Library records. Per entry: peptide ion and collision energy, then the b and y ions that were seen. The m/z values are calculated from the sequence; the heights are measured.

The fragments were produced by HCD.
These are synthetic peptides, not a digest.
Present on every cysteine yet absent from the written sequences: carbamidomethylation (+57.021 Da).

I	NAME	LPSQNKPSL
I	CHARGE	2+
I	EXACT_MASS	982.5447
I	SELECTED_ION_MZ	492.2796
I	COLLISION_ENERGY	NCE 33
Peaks
132.10[2] <y1+> / 211.14[7] <b2+> / 219.13[3] <y2+> / 298.18[2] <b3+>
316.19[15] <y3+> / 387.21[1] <y7++> / 426.73[9] <b8++> / 435.74[100] <y8++>
444.28[6] <y4+> / 558.32[8] <y5+> / 668.37[4] <b6+> / 686.38[6] <y6+>
773.42[28] <y7+> / 870.47[9] <y8+>

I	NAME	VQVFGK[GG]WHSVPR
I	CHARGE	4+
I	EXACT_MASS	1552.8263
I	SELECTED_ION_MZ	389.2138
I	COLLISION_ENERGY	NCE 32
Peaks
175.12[27] <y1+> / 186.12[7] <y3++> / 228.13[53] <b2+> / 272.17[61] <y2+>
298.17[26] <y5++> / 327.20[10] <b3+> / 341.85[3] <y7+++> / 371.24[33] <y3+>
391.21[41] <y6++> / 409.88[4] <y9+++> / 458.27[100] <y4+> / 460.58[18] <b11+++>
480.26[5] <b7++> / 512.28[74] <y7++> / 540.79[46] <y8++> / 595.33[87] <y5+>
614.32[27] <y9++> / 781.41[70] <y6+> / 1023.55[6] <y7+> / 1080.57[5] <y8+>

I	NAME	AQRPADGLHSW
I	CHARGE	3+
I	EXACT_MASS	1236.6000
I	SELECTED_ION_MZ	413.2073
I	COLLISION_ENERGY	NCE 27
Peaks
178.61[11] <b3++> / 200.10[17] <b2+> / 205.10[20] <y1+> / 227.13[2] <b4++>
262.65[6] <b5++> / 292.13[40] <y2+> / 300.15[4] <y5++> / 320.16[5] <b6++>
348.67[2] <b7++> / 356.20[24] <b3+> / 357.66[4] <y6++> / 429.19[21] <y3+>
441.71[8] <y8++> / 453.26[4] <b4+> / 473.75[18] <b9++> / 517.26[7] <b10++>
519.76[100] <y9++> / 524.29[7] <b5+> / 542.27[6] <y4+> / 583.79[100] <y10++>
599.29[30] <y5+> / 639.32[11] <b6+> / 696.34[10] <b7+> / 714.32[23] <y6+>
785.36[8] <y7+> / 809.43[21] <b8+> / 882.41[11] <y8+>

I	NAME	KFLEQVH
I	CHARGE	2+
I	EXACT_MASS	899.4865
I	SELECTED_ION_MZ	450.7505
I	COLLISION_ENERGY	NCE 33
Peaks
156.08[100] <y1+> / 255.15[28] <y2+> / 276.17[7] <b2+> / 383.20[8] <y3+>
389.25[3] <b3+> / 512.25[16] <y4+> / 625.33[32] <y5+> / 646.36[3] <b5+>
745.42[3] <b6+> / 772.40[25] <y6+>

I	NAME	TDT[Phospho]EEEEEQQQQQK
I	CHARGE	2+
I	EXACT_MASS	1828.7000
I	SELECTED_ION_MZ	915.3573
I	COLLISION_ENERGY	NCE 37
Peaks
147.11[60] <y1+> / 217.08[100] <b2+> / 275.17[45] <y2+> / 398.10[34] <b3+>
403.23[57] <y3+> / 531.29[61] <y4+> / 659.35[60] <y5+> / 787.41[65] <y6+>
916.45[86] <y7+> / 1045.49[97] <y8+> / 1174.53[76] <y9+> / 1303.58[47] <y10+>

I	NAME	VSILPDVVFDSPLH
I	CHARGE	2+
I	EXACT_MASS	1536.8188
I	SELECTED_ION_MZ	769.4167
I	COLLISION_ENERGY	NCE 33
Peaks
156.08[62] <y1+> / 187.11[26] <b2+> / 300.19[41] <b3+> / 366.21[47] <y3+>
453.25[45] <y4+> / 563.28[6] <y10++> / 568.27[20] <y5+> / 619.82[6] <y11++>
715.34[35] <y6+> / 814.41[20] <y7+> / 913.48[8] <y8+> / 1028.50[11] <y9+>
1125.56[100] <y10+>

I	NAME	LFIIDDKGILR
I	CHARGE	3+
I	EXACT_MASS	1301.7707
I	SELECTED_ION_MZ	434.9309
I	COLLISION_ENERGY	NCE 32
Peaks
175.12[13] <y1+> / 261.16[39] <b2+> / 288.20[7] <y2+> / 293.71[7] <y5++>
351.22[22] <y6++> / 374.24[3] <b3+> / 401.29[4] <y3+> / 408.73[33] <y7++>
458.31[53] <y4+> / 465.27[44] <y8++> / 521.82[24] <y9++> / 564.84[6] <b10++>
586.40[46] <y5+> / 595.35[10] <y10++> / 701.43[33] <y6+> / 816.46[100] <y7+>
929.54[55] <y8+>

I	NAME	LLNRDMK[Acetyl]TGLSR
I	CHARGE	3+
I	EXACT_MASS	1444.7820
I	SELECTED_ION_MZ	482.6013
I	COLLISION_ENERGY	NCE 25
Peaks
227.18[7] <b2+> / 262.15[1] <y2+> / 267.16[3] <y5++> / 352.21[4] <y6++>
375.24[3] <y3+> / 432.26[20] <y4+> / 457.25[6] <b7++> / 507.77[4] <b8++>
533.30[29] <y5+> / 536.28[1] <b9++> / 553.29[4] <y9++> / 610.31[100] <y10++>
612.35[3] <b5+> / 666.86[34] <y11++> / 703.41[4] <y6+> / 743.39[5] <b6+>
913.49[4] <b7+>

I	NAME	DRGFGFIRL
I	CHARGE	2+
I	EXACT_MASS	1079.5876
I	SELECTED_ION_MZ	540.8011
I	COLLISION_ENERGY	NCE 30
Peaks
132.10[5] <y1+> / 272.14[6] <b2+> / 288.20[2] <y2+> / 401.29[2] <y3+>
475.25[16] <b8++> / 476.23[2] <b4+> / 483.29[100] <y8++> / 533.25[2] <b5+>
548.36[2] <y4+> / 605.38[7] <y5+> / 680.32[11] <b6+> / 752.45[3] <y6+>
793.40[7] <b7+> / 809.47[15] <y7+>

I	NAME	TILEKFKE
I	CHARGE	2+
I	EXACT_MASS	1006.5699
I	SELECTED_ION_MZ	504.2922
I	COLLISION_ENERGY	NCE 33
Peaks
148.06[10] <y1+> / 215.14[56] <b2+> / 276.16[20] <y4++> / 328.22[4] <b3+>
397.23[17] <y6++> / 423.22[25] <y3+> / 453.77[6] <y7++> / 457.27[2] <b4+>
551.32[35] <y4+> / 680.36[32] <y5+> / 732.43[3] <b6+> / 793.45[100] <y6+>
906.53[3] <y7+>

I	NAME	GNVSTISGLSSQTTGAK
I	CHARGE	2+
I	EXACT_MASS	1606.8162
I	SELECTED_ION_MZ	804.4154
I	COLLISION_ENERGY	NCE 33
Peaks
147.11[4] <y1+> / 172.07[53] <b2+> / 218.15[2] <y2+> / 271.14[25] <b3+>
275.17[9] <y3+> / 358.17[9] <b4+> / 376.22[17] <y4+> / 477.27[21] <y5+>
572.30[4] <b6+> / 605.33[8] <y6+> / 659.34[3] <b7+> / 692.36[19] <y7+>
716.36[1] <b8+> / 779.39[42] <y8+> / 829.44[1] <b9+> / 892.47[14] <y9+>
949.49[49] <y10+> / 1036.53[100] <y11+> / 1149.61[27] <y12+> / 1250.66[17] <y13+>
1337.69[17] <y14+>

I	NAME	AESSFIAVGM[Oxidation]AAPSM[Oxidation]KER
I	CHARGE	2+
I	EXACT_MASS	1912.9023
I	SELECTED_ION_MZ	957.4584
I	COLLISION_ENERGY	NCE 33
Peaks
175.12[21] <y1+> / 201.09[28] <b2+> / 288.12[16] <b3+> / 304.16[9] <y2+>
432.26[5] <y3+> / 522.22[35] <b5+> / 555.26[5] <y10++> / 604.79[5] <y11++>
635.30[25] <b6+> / 640.31[16] <y12++> / 696.85[7] <y13++> / 706.34[23] <b7+>
763.38[82] <y6+> / 805.41[7] <b8+> / 834.41[33] <y7+> / 862.43[5] <b9+>
905.45[33] <y8+> / 1052.49[14] <y9+> / 1109.51[100] <y10+> / 1208.58[42] <y11+>
1279.61[60] <y12+> / 1392.70[7] <y13+>

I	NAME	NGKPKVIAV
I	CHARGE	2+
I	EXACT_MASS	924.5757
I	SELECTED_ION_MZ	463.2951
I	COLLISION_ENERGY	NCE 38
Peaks
118.09[86] <y1+> / 172.07[14] <b2+> / 189.12[100] <y2+> / 300.17[20] <b3+>
302.21[4] <y3+> / 312.70[8] <b6++> / 397.22[7] <b4+> / 401.28[3] <y4+>
404.76[2] <b8++> / 525.31[16] <b5+> / 529.37[7] <y5+> / 624.38[55] <b6+>
626.42[51] <y6+> / 737.47[17] <b7+> / 754.52[4] <y7+> / 808.50[8] <b8+>
811.54[4] <y8+>

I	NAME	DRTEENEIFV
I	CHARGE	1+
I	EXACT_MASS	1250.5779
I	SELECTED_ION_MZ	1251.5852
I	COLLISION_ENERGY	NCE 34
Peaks
265.15[4] <y2+> / 272.14[15] <b2+> / 373.18[9] <b3+> / 502.23[29] <b4+>
631.27[40] <b5+> / 745.31[15] <b6+> / 874.35[53] <b7+> / 987.44[13] <b8+>
1134.51[15] <b9+> / 1136.56[100] <y9+>